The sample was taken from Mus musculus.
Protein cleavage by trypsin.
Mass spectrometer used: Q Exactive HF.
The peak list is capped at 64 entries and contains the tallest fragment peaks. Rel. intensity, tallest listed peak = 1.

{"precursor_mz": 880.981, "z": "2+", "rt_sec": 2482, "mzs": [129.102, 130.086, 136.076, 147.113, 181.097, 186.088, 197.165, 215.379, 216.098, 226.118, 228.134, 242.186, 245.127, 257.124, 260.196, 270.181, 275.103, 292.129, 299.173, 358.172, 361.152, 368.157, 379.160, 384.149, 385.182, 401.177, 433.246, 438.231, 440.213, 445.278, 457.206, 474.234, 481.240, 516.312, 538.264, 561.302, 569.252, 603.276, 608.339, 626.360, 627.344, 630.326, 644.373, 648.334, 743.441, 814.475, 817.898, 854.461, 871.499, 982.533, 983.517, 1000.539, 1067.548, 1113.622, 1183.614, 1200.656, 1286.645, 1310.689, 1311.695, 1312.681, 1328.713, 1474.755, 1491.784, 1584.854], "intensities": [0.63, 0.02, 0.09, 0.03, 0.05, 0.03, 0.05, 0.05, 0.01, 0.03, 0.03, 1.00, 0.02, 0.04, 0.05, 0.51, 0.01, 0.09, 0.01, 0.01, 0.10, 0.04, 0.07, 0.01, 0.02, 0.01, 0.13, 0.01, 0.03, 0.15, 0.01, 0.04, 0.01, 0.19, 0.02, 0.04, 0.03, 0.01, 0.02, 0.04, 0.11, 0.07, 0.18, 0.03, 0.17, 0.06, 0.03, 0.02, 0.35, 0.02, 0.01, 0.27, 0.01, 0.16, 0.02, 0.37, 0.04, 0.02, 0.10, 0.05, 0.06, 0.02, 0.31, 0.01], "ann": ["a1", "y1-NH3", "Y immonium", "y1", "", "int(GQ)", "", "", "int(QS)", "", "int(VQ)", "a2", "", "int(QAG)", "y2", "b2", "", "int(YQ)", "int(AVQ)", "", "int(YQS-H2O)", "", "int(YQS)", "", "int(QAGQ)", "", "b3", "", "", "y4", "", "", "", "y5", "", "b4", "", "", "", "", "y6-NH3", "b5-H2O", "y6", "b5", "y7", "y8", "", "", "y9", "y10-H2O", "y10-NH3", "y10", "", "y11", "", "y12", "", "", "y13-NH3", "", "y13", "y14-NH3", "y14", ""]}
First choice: (cam)-VIYQSLEGAVQAGQLK [65%]; else something else [35%]
Measured neutral mass: 1759.947 Da